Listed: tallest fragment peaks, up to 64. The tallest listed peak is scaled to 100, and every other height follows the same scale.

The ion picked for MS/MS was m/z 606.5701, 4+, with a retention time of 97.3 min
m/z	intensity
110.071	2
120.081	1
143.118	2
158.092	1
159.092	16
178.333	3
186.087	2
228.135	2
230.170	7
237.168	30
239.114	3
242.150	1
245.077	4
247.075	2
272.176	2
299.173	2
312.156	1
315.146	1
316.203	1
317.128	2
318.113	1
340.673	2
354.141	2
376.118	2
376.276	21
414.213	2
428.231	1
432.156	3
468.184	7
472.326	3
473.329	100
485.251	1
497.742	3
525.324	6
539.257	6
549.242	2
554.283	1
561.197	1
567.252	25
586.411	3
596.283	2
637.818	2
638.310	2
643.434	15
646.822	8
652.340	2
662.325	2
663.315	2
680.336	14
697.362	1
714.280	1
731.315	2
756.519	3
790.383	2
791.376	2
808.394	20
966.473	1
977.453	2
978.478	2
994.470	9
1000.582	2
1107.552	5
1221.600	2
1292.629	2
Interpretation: HTDNVIQWLNAMDEIGLPK(tmt)
Confidence: 0.99
Modifications: a TMT 6/10/11-plex tag on K19
Molecular formula: C105[13C]4H172N27[15N]O32S
Calculated mass: 2422.2518 Da
Share of listed intensity explained: 93%
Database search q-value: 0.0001
Protein match: Ras GTPase-activating-like protein IQGAP1 (IQGAP1, P46940)
Position in protein: 112-130
Species: Homo sapiens
Residues whose order the peaks leave open: H1-T2, D13-E14
Ion assignments:
110.071	2	immonium H
120.081	1	n/a
143.118	2	n/a
158.092	1	int NA-CO
159.092	16	immonium W
178.333	3	n/a
186.087	2	int NA
228.135	2	int LN
230.170	7	cleaved tag
237.168	30	y_2²⁺
239.114	3	b_2
242.150	1	int IQ
245.077	4	int DE
247.075	2	int MD
272.176	2	n/a
299.173	2	int LNA
312.156	1	n/a
315.146	1	int QW
316.203	1	n/a
317.128	2	int NAM
318.113	1	int AMD
340.673	2	b_6²⁺
354.141	2	b_3
376.118	2	int MDE
376.276	21	y_1
414.213	2	int WLN
428.231	1	int IQW
432.156	3	int NAMD
468.184	7	b_4
472.326	3	n/a
473.329	100	y_2
485.251	1	int WLNA
497.742	3	b_8²⁺
525.324	6	n/a
539.257	6	a_5
549.242	2	b_5-H2O
554.283	1	b_9²⁺
561.197	1	n/a
567.252	25	b_5
586.411	3	y_3
596.283	2	n/a
637.818	2	b_11-H2O²⁺
638.310	2	b_11-NH3²⁺
643.434	15	y_4
646.822	8	b_11²⁺
652.340	2	a_6
662.325	2	b_6-H2O
663.315	2	b_6-NH3
680.336	14	b_6
697.362	1	n/a
714.280	1	n/a
731.315	2	n/a
756.519	3	y_5
790.383	2	b_7-H2O
791.376	2	b_7-NH3
808.394	20	b_7
966.473	1	a_8
977.453	2	b_8-NH3
978.478	2	n/a
994.470	9	b_8
1000.582	2	y_7
1107.552	5	b_9
1221.600	2	b_10
1292.629	2	b_11

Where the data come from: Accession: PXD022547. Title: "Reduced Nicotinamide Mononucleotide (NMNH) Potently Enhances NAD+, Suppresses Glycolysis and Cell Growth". The origin of the sample is Homo sapiens. Experimental condition: material: cultured cells. Proteolytic enzyme: trypsin. Mass spectrometer: Orbitrap Fusion Lumos. Fragmentation method: HCD.